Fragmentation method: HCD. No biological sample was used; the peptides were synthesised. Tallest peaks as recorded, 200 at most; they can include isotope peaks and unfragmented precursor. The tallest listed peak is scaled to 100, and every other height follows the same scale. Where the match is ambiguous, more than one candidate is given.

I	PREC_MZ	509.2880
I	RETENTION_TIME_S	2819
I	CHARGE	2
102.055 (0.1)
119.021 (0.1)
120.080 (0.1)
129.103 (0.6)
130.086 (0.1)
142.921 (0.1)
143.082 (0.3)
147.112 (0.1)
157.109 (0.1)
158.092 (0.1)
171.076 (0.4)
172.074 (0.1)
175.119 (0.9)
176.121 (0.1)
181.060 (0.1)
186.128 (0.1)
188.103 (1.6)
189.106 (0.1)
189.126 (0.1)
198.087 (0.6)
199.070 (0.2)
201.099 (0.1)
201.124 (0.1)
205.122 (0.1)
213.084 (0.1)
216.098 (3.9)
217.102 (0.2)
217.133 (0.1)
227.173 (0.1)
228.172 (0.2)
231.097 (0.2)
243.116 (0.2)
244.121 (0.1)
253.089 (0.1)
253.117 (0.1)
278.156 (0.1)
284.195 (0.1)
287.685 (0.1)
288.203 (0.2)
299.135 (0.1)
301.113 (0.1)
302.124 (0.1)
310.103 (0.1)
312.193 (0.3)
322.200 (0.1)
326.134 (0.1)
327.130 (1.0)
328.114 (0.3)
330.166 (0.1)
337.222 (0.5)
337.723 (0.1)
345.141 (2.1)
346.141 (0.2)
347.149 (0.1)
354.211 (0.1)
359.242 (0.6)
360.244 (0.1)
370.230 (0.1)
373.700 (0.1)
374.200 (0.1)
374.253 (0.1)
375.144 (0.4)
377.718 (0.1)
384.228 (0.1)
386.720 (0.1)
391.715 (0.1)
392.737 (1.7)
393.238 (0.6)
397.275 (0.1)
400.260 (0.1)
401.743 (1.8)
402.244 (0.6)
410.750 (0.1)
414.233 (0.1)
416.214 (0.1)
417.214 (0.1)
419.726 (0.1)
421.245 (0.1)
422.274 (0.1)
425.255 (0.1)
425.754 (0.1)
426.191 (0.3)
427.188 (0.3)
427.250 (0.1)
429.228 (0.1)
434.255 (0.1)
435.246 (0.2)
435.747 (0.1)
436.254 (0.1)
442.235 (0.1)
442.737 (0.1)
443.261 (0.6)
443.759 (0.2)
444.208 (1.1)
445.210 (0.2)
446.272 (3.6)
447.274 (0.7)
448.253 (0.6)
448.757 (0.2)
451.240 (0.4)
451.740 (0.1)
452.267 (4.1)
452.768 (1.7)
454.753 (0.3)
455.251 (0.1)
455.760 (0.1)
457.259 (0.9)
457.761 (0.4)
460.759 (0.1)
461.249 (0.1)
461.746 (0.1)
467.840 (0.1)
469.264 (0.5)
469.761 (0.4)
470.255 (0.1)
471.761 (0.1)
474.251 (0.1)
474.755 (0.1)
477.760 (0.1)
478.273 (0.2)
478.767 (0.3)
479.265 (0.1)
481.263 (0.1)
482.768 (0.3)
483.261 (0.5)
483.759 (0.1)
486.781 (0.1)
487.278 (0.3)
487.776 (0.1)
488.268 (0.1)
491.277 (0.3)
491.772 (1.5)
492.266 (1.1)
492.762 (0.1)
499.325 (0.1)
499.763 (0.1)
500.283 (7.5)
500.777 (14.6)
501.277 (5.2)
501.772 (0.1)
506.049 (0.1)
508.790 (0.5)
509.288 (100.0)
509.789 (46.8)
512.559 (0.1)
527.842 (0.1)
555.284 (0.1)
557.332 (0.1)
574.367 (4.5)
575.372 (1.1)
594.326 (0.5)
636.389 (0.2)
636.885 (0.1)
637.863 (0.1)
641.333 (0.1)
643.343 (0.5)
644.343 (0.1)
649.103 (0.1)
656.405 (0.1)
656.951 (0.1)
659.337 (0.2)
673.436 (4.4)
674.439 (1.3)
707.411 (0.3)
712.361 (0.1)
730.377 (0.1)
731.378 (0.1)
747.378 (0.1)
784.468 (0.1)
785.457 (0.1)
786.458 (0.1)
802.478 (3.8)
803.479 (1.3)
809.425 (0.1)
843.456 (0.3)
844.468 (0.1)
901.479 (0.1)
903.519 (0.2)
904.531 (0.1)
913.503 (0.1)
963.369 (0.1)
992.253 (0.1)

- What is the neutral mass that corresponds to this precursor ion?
  Using (m/z − 1.00728) × 2, the mass is 1016.561 Da.

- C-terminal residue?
  Arginine, written R.

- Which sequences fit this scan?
  NTEVKSALR
Probability: 0.99
Close rivals: none

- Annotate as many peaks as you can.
  102.055  immonium E
157.109  y1-H2O+
158.092  y1-NH3+
175.119  y1+
176.121  y1+ 13C
188.103  a2+
189.106  a2+ 13C
198.087  b2-H2O+
199.070  b2-NH3+
216.098  b2+
217.102  b2+ 13C
228.172  int VK
231.097  int TE
287.685  y5++
288.203  y2+
327.130  b3-H2O+
328.114  b3-NH3+
330.166  int TEV
337.222  y6++
337.723  y6++ 13C
345.141  b3+
346.141  b3+ 13C
359.242  y3+
360.244  y3+ 13C
392.737  y7-H2O++
393.238  y7-H2O++ 13C
401.743  y7++
402.244  y7++ 13C
416.214  a4+
417.214  a4+ 13C
443.261  y8-H2O++
443.759  y8-H2O++ 13C
444.208  b4+
445.210  b4+ 13C
446.272  y4+
447.274  y4+ 13C
452.267  y8++
452.768  y8++ 13C
500.283  parent-H2O++
500.777  parent-NH3++
501.277  parent-NH3++ 13C
509.288  parent++
509.789  parent++ 13C
574.367  y5+
575.372  y5+ 13C
656.405  y6-NH3+
659.337  b6+
673.436  y6+
674.439  y6+ 13C
712.361  b7-H2O+
730.377  b7+
731.378  b7+ 13C
784.468  y7-H2O+
785.457  y7-NH3+
786.458  y7-NH3+ 13C
802.478  y7+
803.479  y7+ 13C
843.456  b8+
903.519  y8+

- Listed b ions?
  b2, b3, b4, b6, b7 and b8.